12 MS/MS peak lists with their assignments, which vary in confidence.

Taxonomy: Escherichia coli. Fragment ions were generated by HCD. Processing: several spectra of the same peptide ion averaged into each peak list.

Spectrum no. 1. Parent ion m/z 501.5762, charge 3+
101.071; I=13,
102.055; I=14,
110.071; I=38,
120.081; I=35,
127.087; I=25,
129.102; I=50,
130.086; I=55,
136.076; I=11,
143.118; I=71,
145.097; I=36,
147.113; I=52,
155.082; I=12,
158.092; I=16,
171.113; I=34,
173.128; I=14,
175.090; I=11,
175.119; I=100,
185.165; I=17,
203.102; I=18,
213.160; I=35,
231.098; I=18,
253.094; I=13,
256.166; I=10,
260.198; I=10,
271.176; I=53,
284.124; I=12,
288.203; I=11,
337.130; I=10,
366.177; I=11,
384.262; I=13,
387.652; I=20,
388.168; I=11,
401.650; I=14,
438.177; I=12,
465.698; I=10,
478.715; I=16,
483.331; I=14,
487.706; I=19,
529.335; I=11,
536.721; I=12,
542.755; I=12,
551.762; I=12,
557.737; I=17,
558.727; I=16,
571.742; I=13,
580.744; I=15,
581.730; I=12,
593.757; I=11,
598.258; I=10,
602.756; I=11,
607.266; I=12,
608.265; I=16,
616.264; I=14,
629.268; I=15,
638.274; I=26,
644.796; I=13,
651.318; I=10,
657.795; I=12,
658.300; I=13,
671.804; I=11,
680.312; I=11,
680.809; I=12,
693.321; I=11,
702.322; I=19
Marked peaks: {"147.11": "y1", "260.20": "y2", "529.34": "y5", "702.32": "y13^2", "171.11": "b2", "129.10": "y1-18", "130.09": "y1-17", "256.17": "y5-18^2", "657.80": "y12-18^2", "658.30": "y12-17^2", "693.32": "y13-18^2", "143.12": "a2", "102.06": "imm(E)", "120.08": "imm(F)"}
Best match: VATEFSETAPATLK with a potassium ion in place of a proton (+37.956 Da); the site is not settled (fairly confident)

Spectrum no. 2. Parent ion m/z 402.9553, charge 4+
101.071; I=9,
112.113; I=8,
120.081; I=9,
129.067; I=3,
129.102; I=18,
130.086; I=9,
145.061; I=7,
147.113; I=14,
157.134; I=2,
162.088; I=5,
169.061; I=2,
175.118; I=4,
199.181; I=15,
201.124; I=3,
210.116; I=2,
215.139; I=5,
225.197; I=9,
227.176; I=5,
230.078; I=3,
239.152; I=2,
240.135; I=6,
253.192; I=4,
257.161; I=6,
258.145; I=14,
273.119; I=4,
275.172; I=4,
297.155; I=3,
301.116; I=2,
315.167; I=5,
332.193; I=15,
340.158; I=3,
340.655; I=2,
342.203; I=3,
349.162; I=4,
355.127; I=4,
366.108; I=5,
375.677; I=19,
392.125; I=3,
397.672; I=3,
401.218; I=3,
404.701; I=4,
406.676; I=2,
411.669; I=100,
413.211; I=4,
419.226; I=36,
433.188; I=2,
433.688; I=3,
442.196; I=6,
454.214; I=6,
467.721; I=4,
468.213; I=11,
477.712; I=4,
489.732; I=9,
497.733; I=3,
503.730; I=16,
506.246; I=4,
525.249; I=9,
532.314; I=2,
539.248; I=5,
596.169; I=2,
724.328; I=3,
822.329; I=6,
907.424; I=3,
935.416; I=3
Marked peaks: {"147.11": "y1", "275.17": "y2", "332.19": "y3", "419.23": "y4", "210.12": "y4^2", "532.31": "y5", "506.25": "y10^2", "227.18": "b2", "342.20": "b3", "935.42": "b9", "129.10": "y1-18", "130.09": "y1-17", "257.16": "y2-18", "258.15": "y2-17", "315.17": "y3-17", "401.22": "y4-18", "497.73": "y10-17^2", "199.18": "a2", "907.42": "a9", "273.12": "int(SGQ)", "301.12": "int(DNA)", "101.07": "imm(Q)"}
Best match: LLDNAAADLAAISGQK plus a potassium ion in place of a proton (+37.956 Da), site not determined (confident)

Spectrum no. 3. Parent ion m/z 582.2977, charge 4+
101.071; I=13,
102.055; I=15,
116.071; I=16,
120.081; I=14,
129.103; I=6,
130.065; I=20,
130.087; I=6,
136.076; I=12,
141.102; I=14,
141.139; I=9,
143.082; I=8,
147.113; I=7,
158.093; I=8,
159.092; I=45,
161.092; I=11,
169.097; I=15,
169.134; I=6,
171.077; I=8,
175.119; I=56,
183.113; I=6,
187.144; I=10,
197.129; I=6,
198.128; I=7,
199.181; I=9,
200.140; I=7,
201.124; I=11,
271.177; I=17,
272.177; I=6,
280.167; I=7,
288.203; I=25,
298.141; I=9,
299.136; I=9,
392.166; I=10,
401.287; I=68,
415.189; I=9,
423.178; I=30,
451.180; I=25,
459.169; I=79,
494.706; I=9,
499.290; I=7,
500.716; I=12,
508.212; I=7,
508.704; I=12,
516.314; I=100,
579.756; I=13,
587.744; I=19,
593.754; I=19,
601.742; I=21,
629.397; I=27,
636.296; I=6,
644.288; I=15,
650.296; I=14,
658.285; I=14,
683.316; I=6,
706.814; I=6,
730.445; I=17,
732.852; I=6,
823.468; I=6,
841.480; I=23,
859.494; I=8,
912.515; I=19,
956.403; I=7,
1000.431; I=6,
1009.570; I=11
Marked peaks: {"175.12": "y1", "288.20": "y2", "401.29": "y3", "516.31": "y4", "629.40": "y5", "730.45": "y6", "859.49": "y7", "636.30": "b6", "1000.43": "b9", "158.09": "y1-17", "271.18": "y2-17", "499.29": "y4-17", "841.48": "y7-18", "912.52": "y8-18", "1009.57": "y9-18", "171.08": "b2-18", "299.14": "b3-18", "161.09": "a2", "141.10": "int(PA-28)", "169.10": "int(PA)", "298.14": "int(PAE)", "101.07": "imm(Q)", "102.06": "imm(E)", "136.08": "imm(Y)", "159.09": "imm(W)", "272.18": "y2-17 13C"}
Best match: STQVYGQDVWLPAETLDLIR and a sodium ion in place of a proton (+21.982 Da), position not fixed by the fragments (fairly confident)

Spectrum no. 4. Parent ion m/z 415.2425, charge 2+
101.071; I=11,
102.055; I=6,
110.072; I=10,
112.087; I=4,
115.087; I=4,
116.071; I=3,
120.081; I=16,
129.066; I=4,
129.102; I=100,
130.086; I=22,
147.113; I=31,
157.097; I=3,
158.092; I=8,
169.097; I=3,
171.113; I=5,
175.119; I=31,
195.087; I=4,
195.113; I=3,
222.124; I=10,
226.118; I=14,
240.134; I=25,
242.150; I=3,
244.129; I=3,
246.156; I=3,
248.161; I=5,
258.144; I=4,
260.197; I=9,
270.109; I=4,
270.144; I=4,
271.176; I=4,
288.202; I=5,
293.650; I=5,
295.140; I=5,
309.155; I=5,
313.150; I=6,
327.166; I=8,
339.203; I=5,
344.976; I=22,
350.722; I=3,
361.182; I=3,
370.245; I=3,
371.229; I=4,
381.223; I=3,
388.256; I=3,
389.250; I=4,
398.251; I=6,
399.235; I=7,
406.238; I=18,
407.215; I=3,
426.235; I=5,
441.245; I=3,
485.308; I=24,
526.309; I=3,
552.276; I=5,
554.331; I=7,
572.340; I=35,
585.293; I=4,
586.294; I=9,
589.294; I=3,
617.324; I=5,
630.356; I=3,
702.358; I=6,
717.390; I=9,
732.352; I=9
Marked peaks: {"147.11": "y1", "260.20": "y2", "388.26": "y3", "485.31": "y4", "572.34": "y5", "350.72": "y6^2", "258.14": "b2", "129.10": "y1-18", "130.09": "y1-17", "370.25": "y3-18", "371.23": "y3-17", "554.33": "y5-18", "240.13": "b2-18", "327.17": "b3-18", "552.28": "b5-18", "102.06": "a1", "406.24": "parent-18^2", "295.14": "int(SPQ-18)", "313.15": "int(SPQ)", "339.20": "int(PQI)", "426.24": "int(SPQI)", "441.25": "int(KSPQ)", "101.07": "imm(Q)"}
Best match: EKSPQIK (confident)

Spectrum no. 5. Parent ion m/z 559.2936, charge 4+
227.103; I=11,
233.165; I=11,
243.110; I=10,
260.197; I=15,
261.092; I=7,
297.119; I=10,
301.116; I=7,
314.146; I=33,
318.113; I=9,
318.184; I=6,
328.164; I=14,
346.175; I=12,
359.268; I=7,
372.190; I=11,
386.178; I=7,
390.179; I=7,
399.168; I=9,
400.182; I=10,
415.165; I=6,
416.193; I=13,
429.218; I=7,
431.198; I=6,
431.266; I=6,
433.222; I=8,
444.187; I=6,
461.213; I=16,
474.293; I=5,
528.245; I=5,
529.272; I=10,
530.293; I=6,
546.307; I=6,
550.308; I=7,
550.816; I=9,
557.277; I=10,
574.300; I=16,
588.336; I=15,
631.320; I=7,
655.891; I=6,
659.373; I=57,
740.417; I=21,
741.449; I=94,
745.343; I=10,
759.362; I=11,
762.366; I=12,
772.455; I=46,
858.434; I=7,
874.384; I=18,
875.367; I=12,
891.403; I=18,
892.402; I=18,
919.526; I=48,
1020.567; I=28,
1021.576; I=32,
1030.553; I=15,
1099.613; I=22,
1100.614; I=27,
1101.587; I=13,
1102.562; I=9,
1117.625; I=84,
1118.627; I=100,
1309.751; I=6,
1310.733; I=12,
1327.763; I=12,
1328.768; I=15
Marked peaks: {"260.20": "y2", "359.27": "y3", "474.29": "y4", "588.34": "y5", "659.37": "y6", "772.46": "y7", "919.53": "y8", "1020.57": "y9", "1117.63": "y10", "314.15": "b3", "461.21": "b4", "574.30": "b5", "631.32": "b6", "762.37": "b7", "891.40": "b8", "1099.61": "y10-18", "550.31": "y10-18^2", "297.12": "b3-17", "444.19": "b4-17", "557.28": "b5-17", "874.38": "b8-17", "433.22": "a4", "546.31": "a5", "243.11": "int(NQ)", "261.09": "int(ME)", "301.12": "int(AND)", "318.11": "int(GME)", "318.18": "int(FLG)", "328.16": "int(PTF-18)", "346.18": "int(PTF)", "390.18": "int(NQF)", "400.18": "int(ANDV)", "431.20": "int(LGME)", "530.29": "int(PTFIA)", "550.82": "y10-18^2 13C", "892.40": "b8 13C", "1021.58": "y9 13C", "1100.61": "y10-18 13C", "1118.63": "y10 13C"}
Best match: ANQFLGMEP[+15.9949]LPTFIANDVIK (leaning); or ANQFLGM[+15.9949]EPLPTFIANDVIK (doubtful)

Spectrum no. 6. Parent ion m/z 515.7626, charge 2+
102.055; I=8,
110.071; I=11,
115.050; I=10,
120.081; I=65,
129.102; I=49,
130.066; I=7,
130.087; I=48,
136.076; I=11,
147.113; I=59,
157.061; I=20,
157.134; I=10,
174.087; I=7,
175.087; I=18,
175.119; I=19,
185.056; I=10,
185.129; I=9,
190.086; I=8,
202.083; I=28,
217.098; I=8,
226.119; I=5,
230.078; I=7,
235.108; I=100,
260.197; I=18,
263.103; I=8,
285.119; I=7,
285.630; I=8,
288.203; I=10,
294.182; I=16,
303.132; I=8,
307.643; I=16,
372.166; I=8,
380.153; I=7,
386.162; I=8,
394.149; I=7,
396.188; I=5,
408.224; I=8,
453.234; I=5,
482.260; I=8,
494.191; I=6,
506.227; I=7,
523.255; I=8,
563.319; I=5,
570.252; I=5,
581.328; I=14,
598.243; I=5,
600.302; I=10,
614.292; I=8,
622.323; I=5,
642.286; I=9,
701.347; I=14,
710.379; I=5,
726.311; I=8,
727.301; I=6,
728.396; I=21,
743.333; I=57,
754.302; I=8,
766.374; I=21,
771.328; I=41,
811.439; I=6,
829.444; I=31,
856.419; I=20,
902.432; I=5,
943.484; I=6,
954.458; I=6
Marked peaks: {"147.11": "y1", "260.20": "y2", "482.26": "y4", "581.33": "y5", "728.40": "y6", "829.44": "y7", "943.48": "y8", "202.08": "b2", "303.13": "b3", "771.33": "b7", "129.10": "y1-18", "130.09": "y1-17", "563.32": "y5-18", "710.38": "y6-18", "811.44": "y7-18", "185.06": "b2-17", "285.12": "b3-18", "754.30": "b7-17", "174.09": "a2", "743.33": "a7", "120.08": "imm(F)"}
Best match: SNTFVAELK + a sodium ion in place of a proton (+21.982 Da) (site open) (confident)

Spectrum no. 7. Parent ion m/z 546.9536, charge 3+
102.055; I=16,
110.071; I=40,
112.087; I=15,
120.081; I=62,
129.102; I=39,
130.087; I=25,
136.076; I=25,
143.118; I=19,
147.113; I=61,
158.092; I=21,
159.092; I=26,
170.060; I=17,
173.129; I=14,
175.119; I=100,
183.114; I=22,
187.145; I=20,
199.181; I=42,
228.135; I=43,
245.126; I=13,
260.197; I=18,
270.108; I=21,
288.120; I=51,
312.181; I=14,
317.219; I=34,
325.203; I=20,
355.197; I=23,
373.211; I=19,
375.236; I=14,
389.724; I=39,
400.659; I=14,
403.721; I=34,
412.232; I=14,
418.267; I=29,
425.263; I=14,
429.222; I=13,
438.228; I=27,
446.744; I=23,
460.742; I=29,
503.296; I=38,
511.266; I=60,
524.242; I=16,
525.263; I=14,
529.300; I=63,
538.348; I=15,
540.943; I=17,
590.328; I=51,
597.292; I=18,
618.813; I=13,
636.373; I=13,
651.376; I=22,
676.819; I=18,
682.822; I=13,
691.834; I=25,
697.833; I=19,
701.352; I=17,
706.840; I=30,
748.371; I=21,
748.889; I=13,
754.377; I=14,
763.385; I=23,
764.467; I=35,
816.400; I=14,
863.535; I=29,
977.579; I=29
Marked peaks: {"175.12": "y1", "375.24": "y3", "503.30": "y5", "590.33": "y6", "706.84": "y13^2", "763.39": "y14^2", "158.09": "y1-17", "245.13": "y2-17", "701.35": "y7-18", "697.83": "y13-18^2", "754.38": "y14-18^2", "199.18": "a2", "540.94": "parent-18^3", "102.06": "imm(E)", "112.09": "imm(R-17)"}
Best match: ILSVLLENESGALSR + a potassium ion in place of a proton (+37.956 Da) (site open) (fairly confident)

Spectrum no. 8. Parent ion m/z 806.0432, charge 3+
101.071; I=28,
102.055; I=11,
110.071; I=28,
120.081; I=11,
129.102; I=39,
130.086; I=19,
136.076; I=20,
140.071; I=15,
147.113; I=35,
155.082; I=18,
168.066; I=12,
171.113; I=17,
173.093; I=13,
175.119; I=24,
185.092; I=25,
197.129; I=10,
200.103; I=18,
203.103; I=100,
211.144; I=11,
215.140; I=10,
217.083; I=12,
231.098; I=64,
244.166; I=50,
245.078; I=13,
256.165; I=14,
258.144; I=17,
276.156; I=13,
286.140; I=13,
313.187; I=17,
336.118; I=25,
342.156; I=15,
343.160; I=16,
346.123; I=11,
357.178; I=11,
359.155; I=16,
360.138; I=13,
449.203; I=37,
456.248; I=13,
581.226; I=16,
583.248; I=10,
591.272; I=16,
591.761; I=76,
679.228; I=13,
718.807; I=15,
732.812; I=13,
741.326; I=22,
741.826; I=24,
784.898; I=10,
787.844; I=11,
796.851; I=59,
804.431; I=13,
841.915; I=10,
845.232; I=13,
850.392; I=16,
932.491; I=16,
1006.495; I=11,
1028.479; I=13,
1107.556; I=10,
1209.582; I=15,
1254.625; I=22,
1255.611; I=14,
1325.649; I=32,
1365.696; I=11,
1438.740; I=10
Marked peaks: {"147.11": "y1", "276.16": "y2", "850.39": "y7", "1006.50": "y8", "1107.56": "y9", "1254.63": "y10", "1325.65": "y11", "1438.74": "y12", "841.92": "y14^2", "231.10": "b2", "360.14": "b3", "129.10": "y1-18", "130.09": "y1-17", "258.14": "y2-18", "203.10": "a2", "346.12": "int(TDE)", "101.07": "imm(Q)", "102.06": "imm(E)", "120.08": "imm(F)", "136.08": "imm(Y)", "1255.61": "y10 13C"}
Best match: TEQ[+0.9840]ATTTDELAFTRPYGEQEK (confident)

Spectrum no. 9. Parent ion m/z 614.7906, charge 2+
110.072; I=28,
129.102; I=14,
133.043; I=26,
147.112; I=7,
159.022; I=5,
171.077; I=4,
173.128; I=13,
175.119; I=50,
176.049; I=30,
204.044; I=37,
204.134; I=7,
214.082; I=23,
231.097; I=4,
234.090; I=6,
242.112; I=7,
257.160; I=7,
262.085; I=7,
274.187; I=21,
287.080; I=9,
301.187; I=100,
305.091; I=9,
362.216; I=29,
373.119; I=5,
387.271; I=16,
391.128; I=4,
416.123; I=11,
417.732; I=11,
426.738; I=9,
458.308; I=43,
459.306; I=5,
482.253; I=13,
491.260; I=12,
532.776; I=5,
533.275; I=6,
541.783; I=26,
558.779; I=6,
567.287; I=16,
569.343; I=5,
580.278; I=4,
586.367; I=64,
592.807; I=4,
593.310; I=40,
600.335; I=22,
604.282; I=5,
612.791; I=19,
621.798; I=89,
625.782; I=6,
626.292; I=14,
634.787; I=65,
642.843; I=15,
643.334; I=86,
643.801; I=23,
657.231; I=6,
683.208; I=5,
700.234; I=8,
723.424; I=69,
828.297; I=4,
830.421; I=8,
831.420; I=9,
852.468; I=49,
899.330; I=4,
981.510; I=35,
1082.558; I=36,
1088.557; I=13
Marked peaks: {"175.12": "y1", "274.19": "y2", "387.27": "y3", "458.31": "y4", "586.37": "y5", "723.42": "y6", "362.22": "y6^2", "852.47": "y7", "426.74": "y7^2", "981.51": "y8", "491.26": "y8^2", "1082.56": "y9", "541.78": "y9^2", "257.16": "y2-17", "569.34": "y5-17", "417.73": "y7-18^2", "482.25": "y8-18^2", "532.78": "y9-18^2", "110.07": "imm(H)", "459.31": "y4 13C", "533.28": "y9-18^2 13C"}
Best match: [+43.0058]-CTEEHQAIVR (confident)

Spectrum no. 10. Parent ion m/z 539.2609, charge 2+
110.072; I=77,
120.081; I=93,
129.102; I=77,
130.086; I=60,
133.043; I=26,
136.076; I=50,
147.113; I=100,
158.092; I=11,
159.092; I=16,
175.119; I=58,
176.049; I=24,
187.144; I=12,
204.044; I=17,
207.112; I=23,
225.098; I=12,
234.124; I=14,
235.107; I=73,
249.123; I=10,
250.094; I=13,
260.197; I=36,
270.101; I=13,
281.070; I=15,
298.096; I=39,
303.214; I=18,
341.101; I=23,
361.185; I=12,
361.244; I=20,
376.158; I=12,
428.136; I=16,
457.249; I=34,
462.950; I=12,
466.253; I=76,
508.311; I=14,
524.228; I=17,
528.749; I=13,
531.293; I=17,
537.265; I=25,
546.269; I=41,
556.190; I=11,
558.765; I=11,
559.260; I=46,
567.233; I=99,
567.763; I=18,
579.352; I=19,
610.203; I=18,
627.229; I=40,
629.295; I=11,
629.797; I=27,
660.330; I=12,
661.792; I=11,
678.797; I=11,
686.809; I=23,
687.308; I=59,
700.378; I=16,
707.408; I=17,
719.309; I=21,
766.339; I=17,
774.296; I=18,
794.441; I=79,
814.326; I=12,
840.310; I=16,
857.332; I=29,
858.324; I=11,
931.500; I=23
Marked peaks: {"147.11": "y1", "260.20": "y2", "361.24": "y3", "508.31": "y4", "579.35": "y5", "707.41": "y6", "794.44": "y7", "931.50": "y8", "466.25": "y8^2", "129.10": "y1-18", "130.09": "y1-17", "457.25": "y8-18^2", "110.07": "imm(H)", "120.08": "imm(F)"}
Best match: [+43.0058]-CHSQAFTIK (confident)

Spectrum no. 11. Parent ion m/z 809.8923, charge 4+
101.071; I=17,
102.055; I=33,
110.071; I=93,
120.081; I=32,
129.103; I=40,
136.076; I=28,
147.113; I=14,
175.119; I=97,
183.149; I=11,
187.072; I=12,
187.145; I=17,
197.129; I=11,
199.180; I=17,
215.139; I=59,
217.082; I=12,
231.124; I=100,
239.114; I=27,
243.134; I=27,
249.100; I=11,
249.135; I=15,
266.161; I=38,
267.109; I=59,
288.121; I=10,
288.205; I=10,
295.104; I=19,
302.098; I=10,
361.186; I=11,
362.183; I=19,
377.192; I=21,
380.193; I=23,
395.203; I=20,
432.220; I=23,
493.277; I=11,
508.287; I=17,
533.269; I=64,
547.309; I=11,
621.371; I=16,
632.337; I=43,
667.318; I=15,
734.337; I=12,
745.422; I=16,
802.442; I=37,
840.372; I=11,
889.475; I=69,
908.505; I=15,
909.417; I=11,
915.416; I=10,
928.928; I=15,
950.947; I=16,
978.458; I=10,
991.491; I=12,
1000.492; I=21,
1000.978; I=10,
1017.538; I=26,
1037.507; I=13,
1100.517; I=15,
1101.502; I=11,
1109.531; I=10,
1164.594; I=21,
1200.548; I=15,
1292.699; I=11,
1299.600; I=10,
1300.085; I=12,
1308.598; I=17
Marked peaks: {"175.12": "y1", "361.19": "y3", "432.22": "y4", "533.27": "y5", "632.34": "y6", "745.42": "y7", "802.44": "y8", "889.48": "y9", "1017.54": "y10", "1164.59": "y11", "915.42": "y16^2", "950.95": "y17^2", "1000.49": "y18^2", "1100.52": "y20^2", "1200.55": "y22^2", "1308.60": "y24^2", "266.16": "b2", "395.20": "b3", "508.29": "b4", "621.37": "b5", "978.46": "b27^3", "1299.60": "y24-18^2", "1300.09": "y24-17^2", "249.14": "b2-17", "377.19": "b3-18", "1101.50": "b19-18^2", "187.07": "int(GE)", "215.14": "int(EI-28)", "217.08": "int(SE)", "239.11": "int(HE-28)", "243.13": "int(EI)", "249.10": "int(HE-18)", "267.11": "int(HE)", "288.12": "int(SEA)", "362.18": "int(HEI-18)", "380.19": "int(HEI)", "493.28": "int(HEII)", "101.07": "imm(Q)", "102.06": "imm(E)", "110.07": "imm(H)", "120.08": "imm(F)", "1000.98": "y18^2 13C"}
Best match: KHEIISEAEAEVAEIQEQFQSGLVTAGER with a potassium ion in place of a proton (+37.956 Da) (unlocalised) (confident)

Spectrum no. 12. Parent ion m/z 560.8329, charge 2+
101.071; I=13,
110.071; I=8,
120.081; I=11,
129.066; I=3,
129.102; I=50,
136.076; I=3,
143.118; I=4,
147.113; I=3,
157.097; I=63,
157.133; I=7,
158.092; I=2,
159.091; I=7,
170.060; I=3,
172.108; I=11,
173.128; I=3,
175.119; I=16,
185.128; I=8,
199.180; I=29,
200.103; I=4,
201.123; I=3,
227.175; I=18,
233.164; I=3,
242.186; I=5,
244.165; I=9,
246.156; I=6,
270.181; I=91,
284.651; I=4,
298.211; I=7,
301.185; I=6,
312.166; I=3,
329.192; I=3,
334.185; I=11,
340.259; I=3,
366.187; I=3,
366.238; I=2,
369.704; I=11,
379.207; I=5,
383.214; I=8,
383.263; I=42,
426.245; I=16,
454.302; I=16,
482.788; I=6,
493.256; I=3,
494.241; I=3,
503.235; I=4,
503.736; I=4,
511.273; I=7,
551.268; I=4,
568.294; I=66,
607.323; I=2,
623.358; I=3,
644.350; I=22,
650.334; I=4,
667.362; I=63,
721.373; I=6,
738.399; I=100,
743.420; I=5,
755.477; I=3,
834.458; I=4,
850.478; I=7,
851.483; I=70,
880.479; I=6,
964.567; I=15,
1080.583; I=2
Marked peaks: {"175.12": "y1", "246.16": "y2", "383.21": "y3", "511.27": "y4", "568.29": "y5", "284.65": "y5^2", "667.36": "y6", "334.19": "y6^2", "738.40": "y7", "369.70": "y7^2", "851.48": "y8", "426.25": "y8^2", "964.57": "y9", "482.79": "y9^2", "157.10": "b1", "270.18": "b2", "383.26": "b3", "454.30": "b4", "158.09": "y1-17", "366.19": "y3-17", "493.26": "y4-18", "551.27": "y5-17", "650.33": "y6-17", "721.37": "y7-17", "834.46": "y8-17", "129.10": "a1", "242.19": "a2", "157.13": "int(LA-28)", "185.13": "int(LA)", "199.18": "int(IL-28)", "227.18": "int(IL)", "298.21": "int(ILA)", "101.07": "imm(Q)", "110.07": "imm(H)"}
Best match: [+43.0058]-IILAVGQHAR (confident)